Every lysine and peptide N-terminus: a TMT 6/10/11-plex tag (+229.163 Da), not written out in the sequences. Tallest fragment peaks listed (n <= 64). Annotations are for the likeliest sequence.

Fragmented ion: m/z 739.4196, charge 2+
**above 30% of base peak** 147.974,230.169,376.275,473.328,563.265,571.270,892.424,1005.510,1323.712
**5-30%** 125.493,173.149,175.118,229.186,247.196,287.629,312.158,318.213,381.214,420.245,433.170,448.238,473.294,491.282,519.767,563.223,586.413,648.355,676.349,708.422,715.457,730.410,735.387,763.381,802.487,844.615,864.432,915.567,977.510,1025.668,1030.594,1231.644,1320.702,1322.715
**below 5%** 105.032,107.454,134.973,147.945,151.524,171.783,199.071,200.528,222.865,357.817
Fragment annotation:
ion	m/z
y2	473.328
b5	892.424
tag ion	230.169
b6	1005.510
b2	563.265
y1	376.275
a5	864.432
b4	763.381
y6	915.567
y3	586.413
b3	676.349
a6	977.510
y5	802.487
y7	1030.594
a4	735.387
prec-H2O 2+	730.410
y4	715.457
b1	448.238
a1	420.245
a3	648.355
Potential peptides:
1) W[Dioxidation]DLSELPK, strong, 90%
Chemical formula: C62[13C]8H110N12[15N]2O20
Theoretical neutral mass: 1476.8230 Da
Intensity explained: 61%
Bond coverage: 7 of 7
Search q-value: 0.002
Order not fixed by the main ion series: none

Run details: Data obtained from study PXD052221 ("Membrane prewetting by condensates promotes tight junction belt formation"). The sample material stems from Canis lupus familiaris. Recorded for this sample: strain: MDCK-II. enzyme=trypsin. Recorded on Orbitrap Fusion Lumos.